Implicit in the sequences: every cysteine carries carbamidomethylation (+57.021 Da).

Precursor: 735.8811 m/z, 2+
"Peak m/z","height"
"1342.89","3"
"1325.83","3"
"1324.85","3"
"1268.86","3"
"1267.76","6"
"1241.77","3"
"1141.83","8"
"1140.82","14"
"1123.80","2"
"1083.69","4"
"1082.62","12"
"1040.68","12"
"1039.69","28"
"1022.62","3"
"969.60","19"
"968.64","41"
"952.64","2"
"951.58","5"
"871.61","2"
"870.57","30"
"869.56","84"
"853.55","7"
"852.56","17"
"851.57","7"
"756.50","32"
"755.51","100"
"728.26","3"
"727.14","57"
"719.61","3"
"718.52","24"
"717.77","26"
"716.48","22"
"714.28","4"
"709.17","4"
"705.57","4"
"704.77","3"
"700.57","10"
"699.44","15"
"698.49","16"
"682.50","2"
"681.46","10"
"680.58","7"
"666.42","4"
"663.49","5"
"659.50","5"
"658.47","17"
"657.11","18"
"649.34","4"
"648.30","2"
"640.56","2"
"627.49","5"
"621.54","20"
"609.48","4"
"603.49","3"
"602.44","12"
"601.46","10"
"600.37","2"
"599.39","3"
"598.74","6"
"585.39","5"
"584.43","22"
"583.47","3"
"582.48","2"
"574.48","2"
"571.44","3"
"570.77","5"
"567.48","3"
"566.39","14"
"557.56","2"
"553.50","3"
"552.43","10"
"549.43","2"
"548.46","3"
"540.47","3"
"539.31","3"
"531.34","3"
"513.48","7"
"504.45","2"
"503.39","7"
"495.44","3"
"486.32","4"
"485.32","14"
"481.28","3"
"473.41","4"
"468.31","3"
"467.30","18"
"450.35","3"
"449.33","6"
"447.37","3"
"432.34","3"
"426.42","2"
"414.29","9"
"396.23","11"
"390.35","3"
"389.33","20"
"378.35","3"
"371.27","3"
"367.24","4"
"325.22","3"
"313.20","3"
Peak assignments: y4 = 389.33, y6 +PD = 601.46, y7 +G = 658.47, y8 +P = 755.51, y8^2 = 378.35, y9 +N = 869.56, y10 +V = 968.64, y11 +A = 1039.69, y12 +T = 1140.82, y13 +T = 1241.77, y13^2 = 621.54, y14^2 +A = 657.11, b5 = 432.34, b6 +A = 503.39, b7 +V = 602.44, b8 +N = 716.48, b10 +PG = 870.57, b12 +PD = 1082.62, b14 +GK = 1267.76, b15 +G = 1324.85, y6-H2O = 583.47, y9-H2O = 851.57, y10-NH3 = 951.58, y11-NH3 = 1022.62, b4-H2O = 313.20, b5-H2O = 414.29, b6-H2O = 485.32, b8-H2O = 698.49, a7 = 574.48, b7-H2O or y6-NH3 = 584.43, b10-H2O or y9-NH3 = 852.56, prec-H2O^2 = 727.14, y4 iso1 = 390.35, b6-H2O iso1 = 486.32, b7 iso1 = 603.49, y7 iso1 = 659.50, y8 iso1 = 756.50, b10 iso1 = 871.61, y10-NH3 iso1 = 952.64, y10 iso1 = 969.60, y11 iso1 = 1040.68, b12 iso1 = 1083.69, y12 iso1 = 1141.83, b14 iso1 = 1268.86, b15 iso1 = 1325.83
Peptide candidates:
#1 ASATTAVNPGPDGKGK [very strong, 99%]
Formula: C61H103N19O23; Precursor mass error: +0.2 ppm; Explained intensity: 71%; Backbone bonds with an ion: 12 of 15; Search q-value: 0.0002

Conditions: Sample from Mus musculus. Digest: trypsin. MS/MS acquired on LTQ Orbitrap Velos. Low-resolution MS/MS; allow 0.5 m/z on fragment masses.